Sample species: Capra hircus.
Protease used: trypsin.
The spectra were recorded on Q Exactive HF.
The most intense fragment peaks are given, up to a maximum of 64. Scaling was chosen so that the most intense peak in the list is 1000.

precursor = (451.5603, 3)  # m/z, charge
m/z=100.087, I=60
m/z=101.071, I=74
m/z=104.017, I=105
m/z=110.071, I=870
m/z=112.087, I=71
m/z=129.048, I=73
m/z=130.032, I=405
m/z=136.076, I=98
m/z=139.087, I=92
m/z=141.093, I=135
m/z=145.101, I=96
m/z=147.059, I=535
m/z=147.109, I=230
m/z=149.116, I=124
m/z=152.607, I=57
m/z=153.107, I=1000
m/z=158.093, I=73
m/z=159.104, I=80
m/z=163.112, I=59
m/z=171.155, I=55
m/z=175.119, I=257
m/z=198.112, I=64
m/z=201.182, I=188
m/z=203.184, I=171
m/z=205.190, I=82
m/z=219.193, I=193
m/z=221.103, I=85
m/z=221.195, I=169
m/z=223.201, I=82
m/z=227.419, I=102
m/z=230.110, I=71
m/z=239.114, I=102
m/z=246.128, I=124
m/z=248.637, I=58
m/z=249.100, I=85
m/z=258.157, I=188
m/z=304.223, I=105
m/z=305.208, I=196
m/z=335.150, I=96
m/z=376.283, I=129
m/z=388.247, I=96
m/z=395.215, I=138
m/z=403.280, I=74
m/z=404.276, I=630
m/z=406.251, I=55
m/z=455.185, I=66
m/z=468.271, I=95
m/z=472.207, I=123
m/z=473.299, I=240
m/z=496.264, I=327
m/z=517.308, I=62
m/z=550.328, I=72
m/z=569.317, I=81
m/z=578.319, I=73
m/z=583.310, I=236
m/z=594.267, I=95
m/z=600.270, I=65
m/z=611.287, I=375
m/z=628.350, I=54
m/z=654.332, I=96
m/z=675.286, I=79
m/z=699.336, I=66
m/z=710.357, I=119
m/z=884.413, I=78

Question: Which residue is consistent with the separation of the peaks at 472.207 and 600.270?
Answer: The spacing comes out at 128.063. That corresponds to glutamine (Q), residue mass 128.059.

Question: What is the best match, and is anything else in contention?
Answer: [iTRAQ8plex]-YDAVQHC[Carbamidomethyl]R (confidence 99%)

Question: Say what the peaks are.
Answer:
Q immonium	101.071
H immonium	110.071
R-NH3 immonium	112.087
Y immonium	136.076
y1-NH3	158.093
y1	175.119
y2	335.150
y3-NH3	455.185
b1	468.271
y3	472.207
b2	583.310
y4	600.270
b3	654.332
y5	699.336

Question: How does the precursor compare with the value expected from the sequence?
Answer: Error in ppm: -1.4 (calculated m/z 451.5609).

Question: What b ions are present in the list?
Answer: b1, b2 and b3.